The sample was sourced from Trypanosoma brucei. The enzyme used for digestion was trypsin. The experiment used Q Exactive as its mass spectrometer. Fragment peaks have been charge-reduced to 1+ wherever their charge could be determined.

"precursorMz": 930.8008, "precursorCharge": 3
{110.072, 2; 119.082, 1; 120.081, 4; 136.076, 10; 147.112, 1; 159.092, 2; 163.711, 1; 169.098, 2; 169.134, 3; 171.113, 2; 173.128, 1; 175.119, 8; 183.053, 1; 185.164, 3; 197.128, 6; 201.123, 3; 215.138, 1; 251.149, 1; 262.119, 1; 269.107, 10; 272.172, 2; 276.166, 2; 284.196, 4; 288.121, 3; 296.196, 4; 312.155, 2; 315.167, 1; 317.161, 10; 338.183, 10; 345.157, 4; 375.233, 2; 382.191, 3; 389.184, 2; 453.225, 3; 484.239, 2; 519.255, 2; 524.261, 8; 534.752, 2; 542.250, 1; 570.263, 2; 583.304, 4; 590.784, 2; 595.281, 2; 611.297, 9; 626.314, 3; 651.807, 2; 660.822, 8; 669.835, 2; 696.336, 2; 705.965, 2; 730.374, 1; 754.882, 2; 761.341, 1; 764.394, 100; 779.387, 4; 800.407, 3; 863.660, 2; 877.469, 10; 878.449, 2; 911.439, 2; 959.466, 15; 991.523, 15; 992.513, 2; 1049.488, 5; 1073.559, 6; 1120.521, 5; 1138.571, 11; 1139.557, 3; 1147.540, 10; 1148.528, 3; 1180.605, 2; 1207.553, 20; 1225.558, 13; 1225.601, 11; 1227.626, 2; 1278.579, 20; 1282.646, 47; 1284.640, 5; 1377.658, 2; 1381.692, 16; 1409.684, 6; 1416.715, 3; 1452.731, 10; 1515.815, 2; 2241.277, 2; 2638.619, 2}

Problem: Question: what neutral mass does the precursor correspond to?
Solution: In daltons, 2789.381, from (m/z − 1.00728) × 3.

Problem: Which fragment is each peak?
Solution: 175.119 (y1 +R), 276.166 (y2 +T), 375.233 (y3 +V), 764.394 (y6 +PYE), 877.469 (y7 +I), 991.523 (y8 +N), 1138.571 (y9 +F), 1225.601 (y10 +S), 1282.646 (y11 +G), 1381.692 (y12 +V), 1452.731 (y13 +A), 269.107 (b2 +MH), 382.191 (b3 +L), 453.225 (b4 +A), 524.261 (b5 +A), 611.297 (b6 +S), 779.387 (b8 +PA), 1225.558 (b14), 669.835 (b15++ +I), 1409.684 (b16 +A), 754.882 (b17++ +V), 1049.488 (b12-H2O), 1120.521 (b13-H2O), 1207.553 (b14-H2O), 660.822 (b15-H2O++), 696.336 (b16-H2O++), 583.304 (a6), 169.098 (int. PA), 171.113 (int. AV), 173.128 (int. SI-CO), 201.123 (int. SI), 251.149 (int. HL), 262.119 (int. FN), 284.196 (int. IAV), 315.167 (int. AVGS), 110.072 (immonium H), 120.081 (immonium F), 136.076 (immonium Y)

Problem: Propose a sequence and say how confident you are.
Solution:
1. MHLAASPASGGSASIAVGSFNIPYEVTR, probability 99%